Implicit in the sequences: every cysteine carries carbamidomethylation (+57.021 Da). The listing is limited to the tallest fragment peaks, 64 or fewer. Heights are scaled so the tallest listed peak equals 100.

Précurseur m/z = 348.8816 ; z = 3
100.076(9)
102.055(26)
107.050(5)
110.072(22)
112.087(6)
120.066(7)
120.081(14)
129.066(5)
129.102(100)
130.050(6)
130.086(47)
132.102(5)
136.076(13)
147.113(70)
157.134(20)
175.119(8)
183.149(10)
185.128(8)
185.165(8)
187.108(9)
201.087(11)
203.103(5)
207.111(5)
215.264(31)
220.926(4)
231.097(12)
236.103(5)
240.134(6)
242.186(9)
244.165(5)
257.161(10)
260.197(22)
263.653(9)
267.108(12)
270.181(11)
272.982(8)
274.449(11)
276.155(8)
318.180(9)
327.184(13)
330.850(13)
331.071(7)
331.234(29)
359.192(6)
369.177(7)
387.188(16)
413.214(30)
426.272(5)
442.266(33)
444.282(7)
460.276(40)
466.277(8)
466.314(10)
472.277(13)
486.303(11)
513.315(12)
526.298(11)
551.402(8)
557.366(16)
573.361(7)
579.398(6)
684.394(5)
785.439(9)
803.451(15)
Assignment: IKTEIEALK 0.50; alternatively LKTEIEALK 0.50
I/L variants: identical fragment masses.
Observed mass: 1043.623 Da
Assigned peaks (top candidate): immonium E at 102.055 | y1-H2O at 129.102 | y1-NH3 at 130.086 | y1 at 147.113 | b2 at 242.186 | y2 at 260.197 | y3 at 331.234 | internal KTE at 359.192 | y4-H2O at 442.266 | a4 at 444.282 | y4 at 460.276 | y8++ at 466.277 | b4 at 472.277 | y5 at 573.361 | y6-H2O at 684.394 | b7 at 785.439 | y7 at 803.451

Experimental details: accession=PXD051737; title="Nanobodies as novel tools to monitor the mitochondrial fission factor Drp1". This one is from Homo sapiens. The sample: strain: HEK293; material: cell lysate pull-down (bound fraction); extract: nanotrap immunoprecipitation. The peptides result from digestion with trypsin. Instrument = Q Exactive HF. Where isotope peaks gave a fragment's charge, it was converted to its singly charged m/z.